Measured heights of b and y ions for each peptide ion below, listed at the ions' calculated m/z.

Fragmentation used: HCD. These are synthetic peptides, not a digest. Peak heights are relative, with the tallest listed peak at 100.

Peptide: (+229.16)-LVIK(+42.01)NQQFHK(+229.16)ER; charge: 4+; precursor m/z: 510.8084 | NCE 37
175.12	14	y(1)
266.83	2	y(4)^3
304.16	3	y(2)
315.85	1	y(5)^3
331.21	5	y(3)^2
343.25	49	b(1)
363.26	4	b(4)^2
399.74	22	y(4)^2
420.28	1	b(5)^2
442.32	100	b(2)
473.28	36	y(5)^2
484.31	2	b(6)^2
537.31	32	y(6)^2
548.34	1	b(7)^2
555.41	52	b(3)
601.34	27	y(7)^2
658.36	65	y(8)^2
661.42	3	y(3)
725.51	11	b(4)
743.41	17	y(9)^2
798.48	2	y(4)
799.95	2	y(10)^2
839.56	5	b(5)
945.55	2	y(5)
1073.61	1	y(6)

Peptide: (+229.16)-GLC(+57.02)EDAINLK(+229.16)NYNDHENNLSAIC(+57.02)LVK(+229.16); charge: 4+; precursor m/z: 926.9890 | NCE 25
376.28	70	y(1)
400.28	9	b(2)
475.34	61	y(2)
588.43	39	y(3)
739.38	13	b(15)^3
748.46	100	y(4)
782.39	35	b(16)^3
786.94	22	b(10)^2
804.38	22	b(5)
820.41	35	b(17)^3
843.97	9	b(11)^2
858.42	83	b(18)^3
861.54	43	y(5)
875.41	17	b(6)
906.49	30	y(19)^3
925.13	22	b(20)^3
932.58	30	y(6)

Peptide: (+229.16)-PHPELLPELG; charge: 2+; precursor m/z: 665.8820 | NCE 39
189.12	20	y(2)
318.17	5	y(3)
327.22	2	b(1)
402.23	61	b(5)^2
415.22	33	y(4)
458.78	10	b(6)^2
464.28	100	b(2)
507.30	2	b(7)^2
528.30	2	y(5)
561.33	3	b(3)
690.38	39	b(4)
803.46	45	b(5)
916.55	25	b(6)